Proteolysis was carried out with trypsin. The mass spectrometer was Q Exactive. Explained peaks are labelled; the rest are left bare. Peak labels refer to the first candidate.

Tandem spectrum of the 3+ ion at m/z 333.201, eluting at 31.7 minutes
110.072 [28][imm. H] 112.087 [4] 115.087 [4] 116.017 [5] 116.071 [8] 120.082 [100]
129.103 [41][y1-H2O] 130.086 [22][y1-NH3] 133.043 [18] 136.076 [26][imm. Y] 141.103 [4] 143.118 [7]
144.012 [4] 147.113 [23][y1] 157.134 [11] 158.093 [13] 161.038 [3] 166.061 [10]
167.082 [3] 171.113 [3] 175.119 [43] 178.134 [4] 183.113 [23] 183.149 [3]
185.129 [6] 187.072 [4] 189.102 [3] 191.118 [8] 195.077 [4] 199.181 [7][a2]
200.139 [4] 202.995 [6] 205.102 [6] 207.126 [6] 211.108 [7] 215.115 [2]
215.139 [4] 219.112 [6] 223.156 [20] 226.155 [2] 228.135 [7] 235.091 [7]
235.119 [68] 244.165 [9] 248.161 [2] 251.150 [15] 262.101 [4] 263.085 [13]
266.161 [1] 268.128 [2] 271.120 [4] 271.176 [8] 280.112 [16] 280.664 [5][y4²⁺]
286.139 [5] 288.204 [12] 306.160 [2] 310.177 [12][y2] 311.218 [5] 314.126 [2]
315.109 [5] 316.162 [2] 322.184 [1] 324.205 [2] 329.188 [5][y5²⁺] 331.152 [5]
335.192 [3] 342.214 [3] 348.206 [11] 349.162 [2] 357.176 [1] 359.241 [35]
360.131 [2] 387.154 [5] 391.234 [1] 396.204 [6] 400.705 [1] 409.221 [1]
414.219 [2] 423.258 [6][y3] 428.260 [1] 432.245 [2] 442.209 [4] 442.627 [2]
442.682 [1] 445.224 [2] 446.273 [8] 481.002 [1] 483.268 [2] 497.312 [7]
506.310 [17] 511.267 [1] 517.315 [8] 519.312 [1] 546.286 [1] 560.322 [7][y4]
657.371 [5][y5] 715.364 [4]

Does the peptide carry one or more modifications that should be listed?
None to report.

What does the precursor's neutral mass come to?
In daltons, 996.581, from (m/z − 1.00728) × 3.

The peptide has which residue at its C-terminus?
Lysine (K).

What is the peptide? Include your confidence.
LLNPHIYK
Chance of being right: 0.98

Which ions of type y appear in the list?
y1, y2, y3, y4 and y5.

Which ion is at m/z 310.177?
Ion: y2. m/z: 310.177. Corresponds to the last 2 residues (YK), charge 1+.